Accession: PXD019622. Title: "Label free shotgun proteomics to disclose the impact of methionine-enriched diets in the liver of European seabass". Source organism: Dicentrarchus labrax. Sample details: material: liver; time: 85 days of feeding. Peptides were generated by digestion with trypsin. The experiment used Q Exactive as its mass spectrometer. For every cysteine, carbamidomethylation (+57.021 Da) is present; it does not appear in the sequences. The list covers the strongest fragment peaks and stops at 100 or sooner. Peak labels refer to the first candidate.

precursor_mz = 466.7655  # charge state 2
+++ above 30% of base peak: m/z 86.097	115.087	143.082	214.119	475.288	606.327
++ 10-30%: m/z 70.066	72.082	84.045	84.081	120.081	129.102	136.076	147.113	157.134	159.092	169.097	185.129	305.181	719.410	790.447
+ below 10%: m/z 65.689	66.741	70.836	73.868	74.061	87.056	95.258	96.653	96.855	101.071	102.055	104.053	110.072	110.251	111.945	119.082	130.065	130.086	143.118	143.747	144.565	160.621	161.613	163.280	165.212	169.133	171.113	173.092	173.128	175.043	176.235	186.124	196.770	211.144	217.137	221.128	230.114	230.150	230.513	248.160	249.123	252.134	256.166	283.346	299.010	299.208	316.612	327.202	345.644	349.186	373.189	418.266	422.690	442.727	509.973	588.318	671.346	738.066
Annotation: {"147.113": "y1", "248.160": "y2", "305.181": "y3", "418.266": "y4", "475.288": "y5", "606.327": "y6", "719.410": "y7", "790.447": "y8", "143.082": "b2", "214.119": "b3", "327.202": "b4", "129.102": "y1-H2O", "130.086": "y1-NH3", "230.150": "y2-H2O", "588.318": "y6-H2O", "115.087": "a2", "186.124": "a3", "299.208": "a4", "143.118": "int GI-CO", "157.134": "int AL-CO", "171.113": "int GI", "185.129": "int AL", "256.166": "int AAL", "373.189": "int ALMG", "74.061": "immonium T", "84.081": "immonium K-NH3", "86.097": "immonium L/I", "104.053": "immonium M"}
Call: AAALMGIGTK [0.99]
Modified residues: none | Formula: C40H73N11O12S | Matched intensity: 70% | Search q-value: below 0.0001 | Source protein: Glutamate decarboxylase like 1 (LOC127367357, A0A8C4ETV1) | Location: 216-225 | Observed mass: 931.516 Da